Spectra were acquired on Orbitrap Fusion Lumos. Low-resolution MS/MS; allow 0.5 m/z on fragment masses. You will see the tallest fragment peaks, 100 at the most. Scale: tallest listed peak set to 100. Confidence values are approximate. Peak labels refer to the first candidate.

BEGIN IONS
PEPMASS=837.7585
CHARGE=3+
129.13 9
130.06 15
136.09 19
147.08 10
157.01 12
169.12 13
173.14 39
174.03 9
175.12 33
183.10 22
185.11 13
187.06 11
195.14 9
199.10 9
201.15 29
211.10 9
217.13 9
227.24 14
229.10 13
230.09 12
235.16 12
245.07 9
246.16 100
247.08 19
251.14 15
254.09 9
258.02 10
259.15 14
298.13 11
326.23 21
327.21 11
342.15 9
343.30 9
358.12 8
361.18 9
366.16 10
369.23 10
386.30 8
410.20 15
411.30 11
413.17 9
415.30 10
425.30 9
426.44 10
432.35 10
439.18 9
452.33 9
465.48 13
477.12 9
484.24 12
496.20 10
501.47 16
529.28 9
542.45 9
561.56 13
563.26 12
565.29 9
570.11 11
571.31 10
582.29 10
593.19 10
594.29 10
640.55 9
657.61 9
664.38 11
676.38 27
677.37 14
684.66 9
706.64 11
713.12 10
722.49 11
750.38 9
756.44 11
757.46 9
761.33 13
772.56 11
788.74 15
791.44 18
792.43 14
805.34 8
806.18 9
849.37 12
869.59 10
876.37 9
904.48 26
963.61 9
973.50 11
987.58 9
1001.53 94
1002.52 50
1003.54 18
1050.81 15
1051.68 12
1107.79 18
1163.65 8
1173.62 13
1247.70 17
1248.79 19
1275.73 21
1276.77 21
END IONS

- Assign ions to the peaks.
  a2 = 173.14, y1 = 175.12, b2-H2O = 183.10, b2 = 201.15, y2 = 246.16, y3 = 361.18, y4 = 432.35, y9++ = 501.47, y5 = 563.26, y6 = 676.38, y6 13C = 677.37, y7 = 791.44, precursor-H3PO4+++ = 805.34, b17-H3PO4++ = 869.59, y8 = 904.48, y18++ = 987.58, y9 = 1001.53, y9 13C = 1002.52, b13-H3PO4 = 1275.73

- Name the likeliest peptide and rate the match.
  SIIGS[Phospho]PGRPFPALHPLDIMADAR
Chance of being right: 98%
Next best: none found

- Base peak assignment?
  The ion y2 accounts for m/z 246.16: the last 2 residues (AR), charge 1+.